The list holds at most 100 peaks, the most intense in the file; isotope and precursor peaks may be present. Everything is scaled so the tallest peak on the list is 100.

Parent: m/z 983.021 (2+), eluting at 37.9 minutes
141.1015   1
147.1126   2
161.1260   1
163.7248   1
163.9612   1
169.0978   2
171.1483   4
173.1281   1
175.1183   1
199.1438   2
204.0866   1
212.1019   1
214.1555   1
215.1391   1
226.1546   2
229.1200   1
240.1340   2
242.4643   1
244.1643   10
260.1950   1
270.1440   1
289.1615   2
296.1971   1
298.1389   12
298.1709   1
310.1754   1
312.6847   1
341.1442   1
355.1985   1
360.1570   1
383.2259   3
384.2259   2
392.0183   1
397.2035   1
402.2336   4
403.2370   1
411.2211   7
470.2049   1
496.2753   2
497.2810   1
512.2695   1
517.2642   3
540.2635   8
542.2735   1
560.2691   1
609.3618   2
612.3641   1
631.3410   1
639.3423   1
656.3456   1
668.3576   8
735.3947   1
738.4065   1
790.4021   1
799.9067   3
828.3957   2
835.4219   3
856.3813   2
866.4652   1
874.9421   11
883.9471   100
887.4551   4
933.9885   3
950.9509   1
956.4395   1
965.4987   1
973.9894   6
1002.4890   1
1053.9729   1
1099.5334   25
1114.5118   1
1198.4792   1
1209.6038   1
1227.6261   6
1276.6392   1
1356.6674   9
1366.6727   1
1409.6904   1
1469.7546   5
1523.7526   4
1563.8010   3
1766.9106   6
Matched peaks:
* 147.11 = y1 +K
* 244.16 = y2 +P
* 402.23 = y4 +GT
* 517.26 = y5 +D
* 887.46 = y8 +WAI
* 1002.49 = y9 +D
* 1099.53 = y10 +P
* 1227.63 = y11 +K
* 1356.67 = y12 +E
* 1469.75 = y13 +I
* 735.39 = y13(2+)
* 799.91 = y14(2+) +E
* 835.42 = y15(2+) +A
* 1766.91 = y16 +P
* 883.95 = y16(2+)
* 199.14 = b2 +VV
* 296.20 = b3 +P
* 496.28 = b5 +AE
* 609.36 = b6 +I
* 738.41 = b7 +E
* 668.36 = b12(2+)
* 1563.80 = b14 +ID
* 226.15 = y2-H2O
* 384.23 = y4-H2O
* 1209.60 = y11-H2O
* 874.94 = y16-H2O(2+)
* 171.15 = a2
* 141.10 = int PA-CO
* 169.10 = int PA
* 229.12 = int ID
* 298.14 = int PAE
* 355.20 = int EKP
* 411.22 = int PAEI
* 470.20 = int PDWA
* 540.26 = int PAEIE
* 403.24 = y4 13C
* 497.28 = b5 13C
Interpretation: VVPAEIEKPDWAIDGTPK - 99%
Theoretical neutral mass: 1964.0255 Da
Explained intensity: 81%
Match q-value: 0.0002
Residues the ladder does not order: W11-A12, G15-T16

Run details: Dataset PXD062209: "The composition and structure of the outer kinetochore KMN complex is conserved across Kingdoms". The sample analysed here came from Arabidopsis thaliana. Affinity purification coupled to mass spectrometry in Arabidopsis cell suspension cultures was used to define the composition of the outer kinetochore KMN complex in plants. DSN1, CSM1 (N- and C-terminal GSrhino fusions) and KNL1 (N-terminal fusion) served as baits, each purified in triplicate. Interactors were filtered against a large control AP-MS dataset of non-related baits. Arabidopsis cell cultures expressing GSrhino-tagged baits; GSrhino affinity pull-down, on-bead tryptic digestion; LC-MS/MS on Q Exactive; NSAF-based filtering against a control AP-MS dataset. Enzyme: trypsin. The instrument in this experiment was Q Exactive.